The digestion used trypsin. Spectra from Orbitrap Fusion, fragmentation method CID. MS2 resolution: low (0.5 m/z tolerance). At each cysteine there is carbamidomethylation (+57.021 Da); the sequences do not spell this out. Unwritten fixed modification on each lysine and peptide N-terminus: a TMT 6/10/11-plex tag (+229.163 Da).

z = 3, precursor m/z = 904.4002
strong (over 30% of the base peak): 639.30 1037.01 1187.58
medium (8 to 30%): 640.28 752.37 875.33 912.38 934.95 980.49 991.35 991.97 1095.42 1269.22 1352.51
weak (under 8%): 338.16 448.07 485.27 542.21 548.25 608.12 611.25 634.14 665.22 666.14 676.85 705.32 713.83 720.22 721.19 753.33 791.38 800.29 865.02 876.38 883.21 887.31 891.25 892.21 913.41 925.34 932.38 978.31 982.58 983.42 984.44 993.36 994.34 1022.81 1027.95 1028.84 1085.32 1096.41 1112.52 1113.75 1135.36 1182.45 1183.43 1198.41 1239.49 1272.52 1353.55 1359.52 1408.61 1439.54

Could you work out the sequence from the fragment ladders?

Given a precursor m/z of 904.4002 and a charge of 3+, the neutral mass equals 2710.179 Da.

In the y series, reading runs from the C-terminus and begins at water plus a proton (19.018):
y2 338.16: +319.14 = maybe R + Y; order not shown
y3 485.27: +147.11 = F
y4 542.21: +56.94 = G
y5 639.30: +97.09 = P
y6 752.37: +113.07 = L/I
y7 912.38: +160.01 = C(+57.02)
y8 983.42: +71.04 = A
y9 1112.52: +129.10 = E
y10 1272.52: +160.00 = C(+57.02)
y11 1359.52: +87.00 = S
Step from the final y ion to the whole peptide (MH+): 1351.67 = unidentified residues

The b series is read from the N-terminus and starts from a proton (1.007):
b(n) 665.22: +664.21 = unidentified residues
b(n) 875.33: +210.11 = maybe L/I + P; order not shown
b(n) 932.38: +57.05 = G
b(n) 1095.42: +163.04 = Y
b(n) 1182.45: +87.03 = S
b(n) 1239.49: +57.04 = G
b(n) 1352.51: +113.02 = L/I
b(n) 1439.54: +87.03 = S

What the steps support is [664.21 Da][210.11 Da]GYSGLSCEACLPGF[319.14 Da]; they leave the rest open. I and L are not distinguished.

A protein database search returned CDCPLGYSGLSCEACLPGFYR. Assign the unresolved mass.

664.21 = [+229.1629]-C[+57.0215]DC[+57.0215] (calculated 664.251)
210.11 = PL (calculated 210.137)
319.14 = YR (calculated 319.164)
Total: 2710.185 Da calculated, 2710.179 Da from the precursor.

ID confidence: 99%
Peak annotations: 338.16 [y2+] | 485.27 [y3+] | 542.21 [y4+] | 639.30 [y5+] | 640.28 [y5+ M+1] | 665.22 [b3+] | 666.14 [b3+ M+1] | 676.85 [b10++] | 720.22 [b11++] | 752.37 [y6+] | 753.33 [y6+ M+1] | 791.38 [b12-H2O++] | 865.02 [b13++] | 875.33 [b5+] | 876.38 [b5+ M+1] | 912.38 [y7+] | 913.41 [y7+ M+1] | 932.38 [b6+] | 980.49 [b15++] | 983.42 [y8+] | 984.44 [y8+ M+1] | 1027.95 [b16-H2O++] | 1037.01 [b16++] | 1085.32 [b17++] | 1095.42 [b7+] | 1096.41 [b7+ M+1] | 1112.52 [y9+] | 1182.45 [b8+] | 1183.43 [b8+ M+1] | 1187.58 [b19++] | 1239.49 [b9+] | 1269.22 [b20++] | 1272.52 [y10+] | 1352.51 [b10+] | 1353.55 [b10+ M+1] | 1359.52 [y11+] | 1439.54 [b11+]